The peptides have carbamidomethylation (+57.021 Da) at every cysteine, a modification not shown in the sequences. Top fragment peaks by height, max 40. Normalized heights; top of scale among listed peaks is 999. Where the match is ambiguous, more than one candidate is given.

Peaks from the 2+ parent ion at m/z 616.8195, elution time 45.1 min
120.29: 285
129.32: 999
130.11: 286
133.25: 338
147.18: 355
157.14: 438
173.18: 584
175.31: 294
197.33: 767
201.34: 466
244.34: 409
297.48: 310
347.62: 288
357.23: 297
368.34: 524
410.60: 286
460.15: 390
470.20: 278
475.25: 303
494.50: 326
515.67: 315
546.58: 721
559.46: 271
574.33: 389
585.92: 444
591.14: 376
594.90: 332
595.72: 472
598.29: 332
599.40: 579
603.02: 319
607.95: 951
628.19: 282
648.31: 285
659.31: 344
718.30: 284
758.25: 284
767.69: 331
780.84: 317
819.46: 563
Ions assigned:
147.18  y1
475.25  y4
546.58  y5
659.31  y6
819.46  y7
410.60  y7^2
460.15  y8^2
201.34  b2
574.33  b6
758.25  b8
173.18  a2
607.95  precursor-H2O^2
Hits:
1. EAGGVCIAQSIK | 99%
Mods: only the fixed ones
Chemical formula: C51H89N15O18S
Precursor mass error: +1.1 ppm
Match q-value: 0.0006
Protein match: Metabotropic glutamate receptor 6 (Grm6, Q5NCH9)
Taxon: Mus musculus
Neutral mass: 1231.624 Da
Residues whose order the peaks leave open: E1-A2, Q9-I11

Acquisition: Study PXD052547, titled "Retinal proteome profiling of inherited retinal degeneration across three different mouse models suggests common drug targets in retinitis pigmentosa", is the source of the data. Organism: Mus musculus. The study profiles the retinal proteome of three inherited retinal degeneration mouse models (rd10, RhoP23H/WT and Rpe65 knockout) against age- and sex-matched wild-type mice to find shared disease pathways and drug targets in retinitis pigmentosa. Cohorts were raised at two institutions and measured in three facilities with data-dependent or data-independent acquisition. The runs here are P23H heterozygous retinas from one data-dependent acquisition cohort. Sample details: material: retina; genotype: RhoP23H/WT heterozygous; health: retinitis pigmentosa model (autosomal dominant). The protein sample was treated with trypsin for digestion. Acquired on Orbitrap Fusion Lumos with HCD. The fragment scans are low resolution (about ±0.5 m/z).